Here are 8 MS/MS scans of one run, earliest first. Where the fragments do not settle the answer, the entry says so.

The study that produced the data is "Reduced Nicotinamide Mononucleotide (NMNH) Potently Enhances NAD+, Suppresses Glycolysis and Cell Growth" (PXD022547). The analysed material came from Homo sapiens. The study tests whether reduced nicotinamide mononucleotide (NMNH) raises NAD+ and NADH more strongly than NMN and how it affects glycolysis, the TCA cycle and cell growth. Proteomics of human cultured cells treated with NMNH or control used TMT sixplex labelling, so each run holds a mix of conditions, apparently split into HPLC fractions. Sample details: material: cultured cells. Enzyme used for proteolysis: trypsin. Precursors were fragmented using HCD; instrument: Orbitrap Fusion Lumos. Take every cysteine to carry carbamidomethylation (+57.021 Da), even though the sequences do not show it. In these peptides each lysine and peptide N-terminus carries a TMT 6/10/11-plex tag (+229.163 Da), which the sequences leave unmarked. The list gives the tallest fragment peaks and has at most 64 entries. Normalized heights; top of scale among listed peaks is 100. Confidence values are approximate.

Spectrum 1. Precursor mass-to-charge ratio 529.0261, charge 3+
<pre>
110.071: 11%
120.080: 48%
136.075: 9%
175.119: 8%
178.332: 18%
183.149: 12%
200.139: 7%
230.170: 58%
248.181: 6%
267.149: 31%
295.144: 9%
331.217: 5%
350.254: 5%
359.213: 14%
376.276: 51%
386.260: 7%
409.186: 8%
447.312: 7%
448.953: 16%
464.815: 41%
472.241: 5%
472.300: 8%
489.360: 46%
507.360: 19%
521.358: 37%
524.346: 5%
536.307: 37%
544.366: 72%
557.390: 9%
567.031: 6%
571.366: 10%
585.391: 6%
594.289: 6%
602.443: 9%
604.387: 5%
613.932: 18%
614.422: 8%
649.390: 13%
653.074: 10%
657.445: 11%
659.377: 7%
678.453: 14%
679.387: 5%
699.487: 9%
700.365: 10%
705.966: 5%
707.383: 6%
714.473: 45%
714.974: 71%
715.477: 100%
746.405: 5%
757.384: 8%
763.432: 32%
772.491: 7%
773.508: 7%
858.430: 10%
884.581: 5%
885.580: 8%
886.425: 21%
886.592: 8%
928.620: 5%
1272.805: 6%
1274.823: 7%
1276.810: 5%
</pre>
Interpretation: ELGKLPLK, 55%; else other, 45%
Fragment matches: 230.170: cleaved tag | 331.217: a_1+ | 350.254: y_4++ | 359.213: b_1+ | 376.276: y_1+ | 472.300: b_2+ | 489.360: y_2+ | 557.390: y_6++ | 613.932: y_7++ | 699.487: y_4+ | 886.592: b_4+

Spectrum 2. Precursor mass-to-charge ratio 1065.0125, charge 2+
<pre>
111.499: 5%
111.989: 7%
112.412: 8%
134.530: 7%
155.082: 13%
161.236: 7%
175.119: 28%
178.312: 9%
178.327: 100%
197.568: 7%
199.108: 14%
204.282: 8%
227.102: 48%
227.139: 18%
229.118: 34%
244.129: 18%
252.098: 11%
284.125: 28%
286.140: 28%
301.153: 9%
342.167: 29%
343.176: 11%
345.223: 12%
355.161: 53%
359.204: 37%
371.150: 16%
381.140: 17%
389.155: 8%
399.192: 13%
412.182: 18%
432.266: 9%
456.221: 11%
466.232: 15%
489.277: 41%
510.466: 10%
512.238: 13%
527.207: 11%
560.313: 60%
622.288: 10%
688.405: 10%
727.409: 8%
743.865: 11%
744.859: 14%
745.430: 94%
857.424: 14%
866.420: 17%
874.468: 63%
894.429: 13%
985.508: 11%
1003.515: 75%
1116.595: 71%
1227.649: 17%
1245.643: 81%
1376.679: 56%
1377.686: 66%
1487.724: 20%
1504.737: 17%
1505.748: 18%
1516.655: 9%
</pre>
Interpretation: unassigned

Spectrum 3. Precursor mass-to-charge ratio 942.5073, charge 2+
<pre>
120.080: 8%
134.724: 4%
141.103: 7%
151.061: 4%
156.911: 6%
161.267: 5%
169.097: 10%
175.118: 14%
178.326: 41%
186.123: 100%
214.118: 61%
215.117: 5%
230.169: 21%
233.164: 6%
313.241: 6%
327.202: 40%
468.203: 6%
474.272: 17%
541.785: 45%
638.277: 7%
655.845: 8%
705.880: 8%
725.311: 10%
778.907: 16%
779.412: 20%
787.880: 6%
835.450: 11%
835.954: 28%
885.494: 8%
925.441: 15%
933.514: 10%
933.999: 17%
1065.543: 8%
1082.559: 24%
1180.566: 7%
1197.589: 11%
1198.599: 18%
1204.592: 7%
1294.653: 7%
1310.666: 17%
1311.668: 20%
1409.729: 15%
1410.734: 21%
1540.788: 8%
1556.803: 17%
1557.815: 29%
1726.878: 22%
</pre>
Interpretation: no reliable match

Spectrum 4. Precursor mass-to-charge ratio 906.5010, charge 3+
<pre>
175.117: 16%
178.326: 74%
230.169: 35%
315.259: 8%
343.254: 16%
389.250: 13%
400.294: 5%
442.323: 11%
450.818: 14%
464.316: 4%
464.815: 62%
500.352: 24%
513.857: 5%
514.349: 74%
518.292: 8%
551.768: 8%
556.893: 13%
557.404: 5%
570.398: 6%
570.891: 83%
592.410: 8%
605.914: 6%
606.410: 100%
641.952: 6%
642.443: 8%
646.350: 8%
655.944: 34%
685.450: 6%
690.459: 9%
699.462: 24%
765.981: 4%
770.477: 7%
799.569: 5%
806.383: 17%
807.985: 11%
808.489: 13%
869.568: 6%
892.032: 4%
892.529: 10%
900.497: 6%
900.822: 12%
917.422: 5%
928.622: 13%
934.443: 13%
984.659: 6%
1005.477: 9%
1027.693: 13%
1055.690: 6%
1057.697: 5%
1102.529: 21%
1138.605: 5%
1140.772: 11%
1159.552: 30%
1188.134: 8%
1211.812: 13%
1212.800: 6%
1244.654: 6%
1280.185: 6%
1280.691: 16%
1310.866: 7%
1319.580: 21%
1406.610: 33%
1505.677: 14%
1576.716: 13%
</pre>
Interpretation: unassigned

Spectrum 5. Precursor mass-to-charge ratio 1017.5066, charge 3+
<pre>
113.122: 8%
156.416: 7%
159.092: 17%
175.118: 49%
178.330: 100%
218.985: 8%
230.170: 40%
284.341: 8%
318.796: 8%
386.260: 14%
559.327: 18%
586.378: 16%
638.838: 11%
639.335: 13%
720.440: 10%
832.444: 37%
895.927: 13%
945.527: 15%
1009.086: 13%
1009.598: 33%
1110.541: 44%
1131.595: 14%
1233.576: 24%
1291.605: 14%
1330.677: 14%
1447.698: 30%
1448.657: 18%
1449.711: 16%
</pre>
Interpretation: no reliable match

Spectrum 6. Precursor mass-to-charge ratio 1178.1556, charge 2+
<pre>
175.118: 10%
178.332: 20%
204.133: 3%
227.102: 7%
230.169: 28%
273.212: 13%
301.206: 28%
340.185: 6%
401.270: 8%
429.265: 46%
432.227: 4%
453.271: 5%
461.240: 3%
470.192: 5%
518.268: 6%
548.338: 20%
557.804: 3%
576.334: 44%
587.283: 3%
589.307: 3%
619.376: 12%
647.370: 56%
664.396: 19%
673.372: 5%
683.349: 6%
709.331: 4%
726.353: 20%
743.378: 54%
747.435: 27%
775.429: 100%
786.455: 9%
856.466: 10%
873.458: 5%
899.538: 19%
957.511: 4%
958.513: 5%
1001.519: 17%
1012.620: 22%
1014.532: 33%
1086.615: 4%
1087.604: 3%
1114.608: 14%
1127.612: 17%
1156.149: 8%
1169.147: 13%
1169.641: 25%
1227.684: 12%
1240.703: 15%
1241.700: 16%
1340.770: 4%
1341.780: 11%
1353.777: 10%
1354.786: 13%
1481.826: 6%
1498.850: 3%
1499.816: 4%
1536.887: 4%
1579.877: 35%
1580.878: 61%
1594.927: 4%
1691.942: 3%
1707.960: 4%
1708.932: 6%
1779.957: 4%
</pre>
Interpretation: no confident match

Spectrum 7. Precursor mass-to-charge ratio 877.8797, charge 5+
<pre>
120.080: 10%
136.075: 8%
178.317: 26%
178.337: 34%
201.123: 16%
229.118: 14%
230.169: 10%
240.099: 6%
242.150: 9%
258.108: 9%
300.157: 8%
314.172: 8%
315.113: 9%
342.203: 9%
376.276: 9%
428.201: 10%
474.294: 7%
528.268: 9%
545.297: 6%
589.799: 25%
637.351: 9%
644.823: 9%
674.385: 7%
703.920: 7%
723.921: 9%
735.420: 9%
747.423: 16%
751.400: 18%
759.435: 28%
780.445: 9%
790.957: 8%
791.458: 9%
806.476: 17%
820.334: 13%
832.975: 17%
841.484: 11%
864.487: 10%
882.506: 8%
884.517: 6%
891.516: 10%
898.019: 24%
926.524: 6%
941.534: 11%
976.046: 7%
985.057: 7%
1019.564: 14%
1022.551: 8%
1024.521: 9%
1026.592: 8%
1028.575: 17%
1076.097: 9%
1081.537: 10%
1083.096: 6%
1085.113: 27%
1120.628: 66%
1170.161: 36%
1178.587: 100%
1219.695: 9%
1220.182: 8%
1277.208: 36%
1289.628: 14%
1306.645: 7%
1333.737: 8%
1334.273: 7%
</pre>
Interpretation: no confident match

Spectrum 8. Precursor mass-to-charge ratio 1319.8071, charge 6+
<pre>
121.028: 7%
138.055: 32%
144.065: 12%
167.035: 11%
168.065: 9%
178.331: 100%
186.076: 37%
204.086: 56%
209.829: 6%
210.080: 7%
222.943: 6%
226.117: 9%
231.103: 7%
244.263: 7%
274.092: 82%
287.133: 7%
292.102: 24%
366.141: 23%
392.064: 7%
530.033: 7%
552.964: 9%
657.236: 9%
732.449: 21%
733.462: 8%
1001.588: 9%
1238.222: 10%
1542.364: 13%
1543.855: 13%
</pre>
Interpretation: none found